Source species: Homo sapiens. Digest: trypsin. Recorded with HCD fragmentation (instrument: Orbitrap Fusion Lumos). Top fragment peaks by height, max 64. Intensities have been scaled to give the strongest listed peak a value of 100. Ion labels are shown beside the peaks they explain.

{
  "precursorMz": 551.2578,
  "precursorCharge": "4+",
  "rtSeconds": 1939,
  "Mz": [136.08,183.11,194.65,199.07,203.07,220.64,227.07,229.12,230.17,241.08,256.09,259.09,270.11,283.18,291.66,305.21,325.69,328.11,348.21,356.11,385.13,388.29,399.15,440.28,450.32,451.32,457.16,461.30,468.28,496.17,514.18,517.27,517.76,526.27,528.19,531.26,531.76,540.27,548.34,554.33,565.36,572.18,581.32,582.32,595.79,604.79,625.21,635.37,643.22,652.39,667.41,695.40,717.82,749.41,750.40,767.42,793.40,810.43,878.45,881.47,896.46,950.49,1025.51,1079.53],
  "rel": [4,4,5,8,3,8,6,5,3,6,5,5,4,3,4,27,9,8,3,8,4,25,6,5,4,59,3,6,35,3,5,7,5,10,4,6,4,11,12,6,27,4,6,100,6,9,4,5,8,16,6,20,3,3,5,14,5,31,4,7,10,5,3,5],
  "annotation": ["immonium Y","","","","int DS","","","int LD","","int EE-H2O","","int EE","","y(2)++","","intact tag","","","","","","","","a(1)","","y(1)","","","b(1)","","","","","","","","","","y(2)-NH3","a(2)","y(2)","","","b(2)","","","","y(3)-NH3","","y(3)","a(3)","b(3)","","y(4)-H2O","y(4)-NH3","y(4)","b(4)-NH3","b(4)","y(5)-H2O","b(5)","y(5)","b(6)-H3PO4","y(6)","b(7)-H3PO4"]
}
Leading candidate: (tmtpro)-YNLDAS(ph)EEEDSNK(tmtpro)
Certainty: confident, 99%
Formula: C77[13C]14H143N18[15N]4O38P
Theoretical neutral mass: 2201.0022 Da
Intensity explained: 67%
Cleavages seen: 11 of 12
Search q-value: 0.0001
Protein: Zinc finger Ran-binding domain-containing protein 2 (ZRANB2, O95218)
Residues: 183-195
Taxon: Homo sapiens
Neutral mass: 2201.002 Da
Residues whose order the peaks leave open: S6-E7